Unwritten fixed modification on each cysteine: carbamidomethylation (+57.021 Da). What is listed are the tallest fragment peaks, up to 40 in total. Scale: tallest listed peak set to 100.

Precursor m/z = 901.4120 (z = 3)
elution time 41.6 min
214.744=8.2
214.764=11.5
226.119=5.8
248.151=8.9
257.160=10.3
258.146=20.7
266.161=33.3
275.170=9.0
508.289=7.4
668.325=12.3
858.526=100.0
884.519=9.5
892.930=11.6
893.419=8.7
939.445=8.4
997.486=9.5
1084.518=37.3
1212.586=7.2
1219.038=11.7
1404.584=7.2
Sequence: HKLENMGFSDDESKSLSETYEQK
P(correct): 90%
Modifications: none
Formula: C114H176N30O44S
Calculated mass: 2701.2177 Da
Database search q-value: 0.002
Protein: Septin (DPMN_159526, A0A9D4IMX2)
Residues: 323-345
Neutral mass: 2701.214 Da
What each peak is: b2-H2O at 248.151; y2-H2O at 257.160; y2-NH3 at 258.146; b2 at 266.161; y2 at 275.170; b4 at 508.289; y5 at 668.325; b8-H2O at 939.445; y8 at 997.486; y9 at 1084.518; y21²⁺ at 1219.038

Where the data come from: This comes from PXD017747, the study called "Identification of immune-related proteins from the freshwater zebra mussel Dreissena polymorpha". The analysed material came from Dreissena polymorpha. The enzyme used for digestion was trypsin. Measured on Q Exactive HF.